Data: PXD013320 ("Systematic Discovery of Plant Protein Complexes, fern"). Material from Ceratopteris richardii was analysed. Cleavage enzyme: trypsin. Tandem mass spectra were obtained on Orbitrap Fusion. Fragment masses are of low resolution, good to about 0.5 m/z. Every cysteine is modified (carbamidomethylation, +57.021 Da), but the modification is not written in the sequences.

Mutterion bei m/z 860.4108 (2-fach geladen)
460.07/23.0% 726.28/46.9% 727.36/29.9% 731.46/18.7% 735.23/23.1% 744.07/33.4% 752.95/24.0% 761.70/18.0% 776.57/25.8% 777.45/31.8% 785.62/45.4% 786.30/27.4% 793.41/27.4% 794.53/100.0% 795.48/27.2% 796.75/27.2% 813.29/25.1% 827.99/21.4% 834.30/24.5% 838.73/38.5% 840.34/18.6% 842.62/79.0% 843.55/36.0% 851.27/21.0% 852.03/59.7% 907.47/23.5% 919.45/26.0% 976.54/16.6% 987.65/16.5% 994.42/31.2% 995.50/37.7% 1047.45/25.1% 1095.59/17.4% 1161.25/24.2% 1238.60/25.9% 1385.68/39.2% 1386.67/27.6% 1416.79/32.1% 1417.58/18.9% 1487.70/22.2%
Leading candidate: FRPSSAFNSPFFTTN, 99%
PTMs: none; Molecular formula: C80H110N20O23; Theoretical neutral mass: 1718.8053 Da; Intensity explained: 36%; Bonds covered: 8 of 14; From protein: Catalase (KP509_22G053600, A0A8T2S690); Species: Ceratopteris richardii; Termini: one end was not made by the enzyme; Residues the ladder does not order: F1-R2, P3-F7, P10-F11
Peaks accounted for:
460.07/23.0%(?) 726.28/46.9%(y6) 727.36/29.9%(?) 731.46/18.7%(?) 735.23/23.1%(?) 744.07/33.4%(b13++) 752.95/24.0%(?) 761.70/18.0%(?) 776.57/25.8%(?) 777.45/31.8%(?) 785.62/45.4%(?) 786.30/27.4%(?) 793.41/27.4%(b7) 794.53/100.0%(b14++) 795.48/27.2%(?) 796.75/27.2%(?) 813.29/25.1%(y7) 827.99/21.4%(?) 834.30/24.5%(?) 838.73/38.5%(?) 840.34/18.6%(?) 842.62/79.0%(?) 843.55/36.0%(?) 851.27/21.0%(precursor-H2O++) 852.03/59.7%(?) 907.47/23.5%(b8) 919.45/26.0%(?) 976.54/16.6%(b9-H2O) 987.65/16.5%(?) 994.42/31.2%(b9) 995.50/37.7%(?) 1047.45/25.1%(?) 1095.59/17.4%(?) 1161.25/24.2%(?) 1238.60/25.9%(b11) 1385.68/39.2%(b12) 1386.67/27.6%(b12 isotope) 1416.79/32.1%(y13) 1417.58/18.9%(?) 1487.70/22.2%(?)